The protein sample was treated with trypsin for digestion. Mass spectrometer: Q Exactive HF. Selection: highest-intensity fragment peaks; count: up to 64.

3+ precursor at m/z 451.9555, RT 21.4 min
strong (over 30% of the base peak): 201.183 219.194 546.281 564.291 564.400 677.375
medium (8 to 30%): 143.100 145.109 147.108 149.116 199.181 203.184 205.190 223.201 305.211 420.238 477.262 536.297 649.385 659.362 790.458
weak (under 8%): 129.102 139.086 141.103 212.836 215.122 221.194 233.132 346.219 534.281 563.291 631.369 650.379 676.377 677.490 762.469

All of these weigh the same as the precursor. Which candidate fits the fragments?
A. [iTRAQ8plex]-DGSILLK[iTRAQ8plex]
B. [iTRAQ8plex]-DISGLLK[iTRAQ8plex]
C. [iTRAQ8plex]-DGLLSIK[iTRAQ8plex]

Choose A, [iTRAQ8plex]-DGSILLK[iTRAQ8plex]. How many b and y ions match? 7 for A, 5 for B and 4 for C.

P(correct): 98%
Ions assigned: 564.400 y2, 677.490 y3, 420.238 b1, 477.262 b2, 564.291 b3, 677.375 b4, 790.458 b5, 546.281 b3-H2O, 659.362 b4-H2O, 536.297 a3, 305.211 whole tag